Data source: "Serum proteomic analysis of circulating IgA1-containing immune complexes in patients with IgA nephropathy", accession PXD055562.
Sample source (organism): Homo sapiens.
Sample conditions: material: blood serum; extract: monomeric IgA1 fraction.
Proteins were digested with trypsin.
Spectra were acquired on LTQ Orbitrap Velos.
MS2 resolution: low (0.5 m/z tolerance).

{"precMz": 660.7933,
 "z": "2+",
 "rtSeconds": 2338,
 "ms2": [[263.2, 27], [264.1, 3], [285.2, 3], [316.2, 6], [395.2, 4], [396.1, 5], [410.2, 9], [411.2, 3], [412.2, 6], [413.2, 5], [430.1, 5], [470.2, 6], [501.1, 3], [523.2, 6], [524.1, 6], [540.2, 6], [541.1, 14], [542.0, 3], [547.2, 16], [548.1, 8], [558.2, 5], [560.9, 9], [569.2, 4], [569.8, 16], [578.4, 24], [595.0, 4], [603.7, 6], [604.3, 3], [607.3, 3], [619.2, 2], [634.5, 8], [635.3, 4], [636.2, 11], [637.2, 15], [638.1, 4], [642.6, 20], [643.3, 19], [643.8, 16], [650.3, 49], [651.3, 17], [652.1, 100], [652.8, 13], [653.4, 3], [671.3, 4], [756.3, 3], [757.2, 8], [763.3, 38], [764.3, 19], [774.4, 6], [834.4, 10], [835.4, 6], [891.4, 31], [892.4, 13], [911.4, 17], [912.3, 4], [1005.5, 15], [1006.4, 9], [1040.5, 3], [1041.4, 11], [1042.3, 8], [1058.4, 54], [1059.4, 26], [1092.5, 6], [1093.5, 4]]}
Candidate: GGNSNGALCHFPF, probability 0.99
Molecular formula: C58H81N17O17S
Calculated mass: 1319.5717 Da
Matched intensity: 78%
Bonds covered: 10 of 12
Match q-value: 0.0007
Species: Homo sapiens
Neutral mass: 1319.572 Da
Specificity: one end was not made by the enzyme
Residues whose order the peaks leave open: G1-N3
Ions assigned:
263.2: y2
316.2: b4
410.2: y3
411.2: y3 M+1
412.2: b5-H2O
430.1: b5
470.2: b6-NH3
540.2: b7-H2O
541.1: b7-NH3
542.0: b7-NH3 M+1
547.2: y4
558.2: b7
578.4: b12 2+
643.3: a8
650.3: y5
651.3: y5 M+1
652.1: precursor-H2O 2+
652.8: precursor-NH3 2+
653.4: b8-H2O
671.3: b8
756.3: b9-H2O
763.3: y6
764.3: y6 M+1
774.4: b9
834.4: y7
835.4: y7 M+1
891.4: y8
892.4: y8 M+1
911.4: b10
912.3: b10 M+1
1005.5: y9
1006.4: y9 M+1
1040.5: b11-H2O
1041.4: b11-NH3
1042.3: b11-NH3 M+1
1058.4: b11
1059.4: b11 M+1
1092.5: y10
1093.5: y10 M+1